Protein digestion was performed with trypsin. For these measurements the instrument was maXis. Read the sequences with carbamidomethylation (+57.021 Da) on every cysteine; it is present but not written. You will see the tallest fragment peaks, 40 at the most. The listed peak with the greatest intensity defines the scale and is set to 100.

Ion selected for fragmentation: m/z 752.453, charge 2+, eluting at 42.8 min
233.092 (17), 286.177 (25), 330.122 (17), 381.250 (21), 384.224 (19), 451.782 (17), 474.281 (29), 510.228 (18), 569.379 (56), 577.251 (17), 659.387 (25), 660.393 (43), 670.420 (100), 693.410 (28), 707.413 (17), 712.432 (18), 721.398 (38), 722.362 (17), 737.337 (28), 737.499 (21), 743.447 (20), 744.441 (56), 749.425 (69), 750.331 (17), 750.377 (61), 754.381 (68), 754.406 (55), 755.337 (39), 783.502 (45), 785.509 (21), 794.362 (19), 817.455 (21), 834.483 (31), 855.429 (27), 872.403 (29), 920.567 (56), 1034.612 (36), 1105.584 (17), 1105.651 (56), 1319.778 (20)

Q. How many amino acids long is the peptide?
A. 14 residues long.

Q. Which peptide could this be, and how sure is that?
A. ALTLANHITAPILR, 0.99

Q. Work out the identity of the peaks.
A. y5 = 569.379, y6 = 670.420, y7 = 783.502, y8 = 920.567, y9 = 1034.612, y10 = 1105.651, y12 = 1319.778, y12²⁺ = 660.393, b3 = 286.177, b7 = 721.398, b8 = 834.483, y8-H2O²⁺ = 451.782, b4-H2O = 381.250, b8-NH3 = 817.455, p-H2O²⁺ = 743.447

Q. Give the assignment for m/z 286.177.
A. m/z 286.177 is identified as b3, representing the first 3 residues (ALT), charge 1+.

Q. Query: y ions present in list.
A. y5, y6, y7, y8, y9, y10 and y12.

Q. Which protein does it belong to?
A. (thale cress) hypothetical protein (AT9943_LOCUS11738, A0A7G2EPM8), residues 464 to 477 (other genes whose proteins hold it: 2).

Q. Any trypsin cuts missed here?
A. None.